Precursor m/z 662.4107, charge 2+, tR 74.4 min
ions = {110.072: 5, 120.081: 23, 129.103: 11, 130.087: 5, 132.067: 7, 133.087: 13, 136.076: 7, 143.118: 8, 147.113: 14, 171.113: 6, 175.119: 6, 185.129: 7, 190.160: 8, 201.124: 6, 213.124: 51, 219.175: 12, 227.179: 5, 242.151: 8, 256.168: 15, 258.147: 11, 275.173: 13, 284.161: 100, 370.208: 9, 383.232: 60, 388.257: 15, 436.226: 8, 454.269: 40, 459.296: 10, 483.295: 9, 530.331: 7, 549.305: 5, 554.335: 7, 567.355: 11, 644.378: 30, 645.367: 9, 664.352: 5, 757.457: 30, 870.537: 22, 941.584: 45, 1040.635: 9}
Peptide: (+27.99)-LAAVALINAAIQK (probable, 90%)
Molecular formula: C60H106N16O17
Cleavages seen: 11 of 12
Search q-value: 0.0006
Source protein: Ras GTPase-activating-like protein IQGAP1 (IQGAP1, P46940)
Measured neutral mass: 1322.807 Da
Identified fragments: y_1 at 147.113 | y_2 at 275.173 | y_3 at 388.257 | y_4 at 459.296 | y_5 at 530.331 | y_6 at 644.378 | y_7 at 757.457 | y_8 at 870.537 | y_9 at 941.584 | y_10 at 1040.635 | b_2 at 213.124 | b_3 at 284.161 | b_4 at 383.232 | b_5 at 454.269 | b_6 at 567.355 | y_1-H2O at 129.103 | y_1-NH3 at 130.087 | y_2-NH3 at 258.147 | a_2 at 185.129 | a_3 at 256.168 | internal-AV-CO at 143.118 | internal-AV at 171.113 | internal-IQ at 242.151 | internal-INAA at 370.208

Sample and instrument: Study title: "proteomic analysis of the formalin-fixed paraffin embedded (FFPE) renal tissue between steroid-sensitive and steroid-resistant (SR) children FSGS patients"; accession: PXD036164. Sample species: Homo sapiens. Pediatric focal segmental glomerulosclerosis patients were compared by steroid response to find proteins and pathways linked to steroid resistance. Formalin-fixed paraffin-embedded renal biopsies from steroid-sensitive and steroid-resistant patients were profiled by label-free LC-MS/MS proteomics. The sample: material: kidney biopsy, formalin-fixed paraffin-embedded; clinical group: focal segmental glomerulosclerosis (children). The digest was prepared with trypsin. Which instrument and fragmentation? Q Exactive HF and HCD.